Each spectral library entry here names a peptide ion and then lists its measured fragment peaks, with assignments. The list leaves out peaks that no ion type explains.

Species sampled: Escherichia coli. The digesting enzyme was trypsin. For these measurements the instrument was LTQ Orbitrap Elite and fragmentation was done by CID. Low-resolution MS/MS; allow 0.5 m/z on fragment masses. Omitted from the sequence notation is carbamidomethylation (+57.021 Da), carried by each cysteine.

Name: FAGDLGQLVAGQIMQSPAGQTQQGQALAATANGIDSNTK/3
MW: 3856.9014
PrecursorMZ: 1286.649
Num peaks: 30
734.41 27 y7
802.45 15 b8
848.58 35 y8
901.45 53 b9
919.54 26 y9
972.58 19 b10
1020.51 86 y10
1021.63 68 y10 isotope
1037.67 15 y21++
1091.55 85 y11
1092.45 43 y11 isotope
1121.66 100 y23++
1162.55 95 y12
1163.45 30 y12 isotope
1270.64 65 b13
1271.57 26 b13 isotope
1275.64 47 y13
1276.74 21 y13 isotope
1346.68 29 y14
1401.66 16 b14
1444.17 44 y29++
1479.36 29 y30++
1529.62 86 b15
1530.70 74 b15 isotope
1599.75 15 b16-NH3
1616.73 70 b16
1617.63 51 b16 isotope
1659.76 16 y17
1784.81 27 b18
1785.88 14 b18 isotope
Probability: 0.99